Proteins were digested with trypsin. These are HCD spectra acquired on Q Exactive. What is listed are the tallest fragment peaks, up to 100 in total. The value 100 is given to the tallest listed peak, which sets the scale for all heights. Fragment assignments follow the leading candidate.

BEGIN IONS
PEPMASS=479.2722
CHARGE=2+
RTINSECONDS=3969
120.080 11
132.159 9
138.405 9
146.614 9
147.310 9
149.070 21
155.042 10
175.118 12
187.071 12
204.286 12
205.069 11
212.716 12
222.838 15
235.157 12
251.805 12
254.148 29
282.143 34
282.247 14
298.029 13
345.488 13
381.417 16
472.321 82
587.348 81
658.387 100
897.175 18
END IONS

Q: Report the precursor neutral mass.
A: Applying (m/z − 1.00728) × 2 yields 956.530 Da.

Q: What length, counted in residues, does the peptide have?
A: The peptide has 9 residues.

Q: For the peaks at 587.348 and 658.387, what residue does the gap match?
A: The gap equals 71.039 and corresponds to alanine (A), which has a residue mass of 71.037.

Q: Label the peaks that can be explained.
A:
- y1 +R, 175.12
- y4 +LIA, 472.32
- y5 +D, 587.35
- y6 +A, 658.39
- b2 +EG, 187.07
- b3-H2O, 282.14

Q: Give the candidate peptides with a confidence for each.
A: EGIADLIAR
Confidence: near certain, 99%

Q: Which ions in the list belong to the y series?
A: y1, y4, y5 and y6.

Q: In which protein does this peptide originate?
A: Cobyrinate a,c-diamide synthase (cbiA, A0A2K8UEB9), residues 316 to 324.